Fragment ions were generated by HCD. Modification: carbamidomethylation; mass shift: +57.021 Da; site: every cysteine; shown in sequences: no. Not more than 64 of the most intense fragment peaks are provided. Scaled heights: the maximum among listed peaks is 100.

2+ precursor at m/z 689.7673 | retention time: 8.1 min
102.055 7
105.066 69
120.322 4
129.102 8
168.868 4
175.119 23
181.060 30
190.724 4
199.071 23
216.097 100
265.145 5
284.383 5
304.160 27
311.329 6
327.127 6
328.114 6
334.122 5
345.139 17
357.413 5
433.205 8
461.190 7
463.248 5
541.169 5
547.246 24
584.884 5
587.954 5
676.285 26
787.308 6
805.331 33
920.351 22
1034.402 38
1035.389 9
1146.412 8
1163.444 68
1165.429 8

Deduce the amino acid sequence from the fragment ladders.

Precursor (2+) at m/z 689.7673: neutral mass 1377.520 Da.

Reading the y ions from the C-terminus, with water plus a proton (19.018) as the start:
y1 175.119: +156.101 = R
y2 304.160: +129.041 = E
y3 433.205: +129.045 = E
y4 547.246: +114.041 = N
y5 676.285: +129.039 = E
y6 805.331: +129.046 = E
y7 920.351: +115.020 = D
y8 1034.402: +114.051 = N
y9 1163.444: +129.042 = E
Subtracting the last y ion from MH+: 215.08 = a gap that could be N + T, or Q + S

b ladder as read from the N-terminus, with a proton (1.007) as the base:
b2 216.097: +215.090 = a gap that could be N + T, or Q + S
b3 345.139: +129.042 = E

These singly charged ions give only part of the sequence: [215.090]ENDEENEER.

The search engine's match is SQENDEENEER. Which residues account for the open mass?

SQ weighs 215.091, for the gap of 215.090.
Whole peptide: calculated 1377.528 Da, measured 1377.520.

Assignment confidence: strong
Peak identities: 175.119 y1, 304.160 y2, 433.205 y3, 547.246 y4, 676.285 y5, 805.331 y6, 920.351 y7, 1034.402 y8, 1163.444 y9, 216.097 b2, 345.139 b3, 1146.412 y9-NH3, 199.071 b2-NH3, 327.127 b3-H2O, 328.114 b3-NH3, 102.055 imm(E)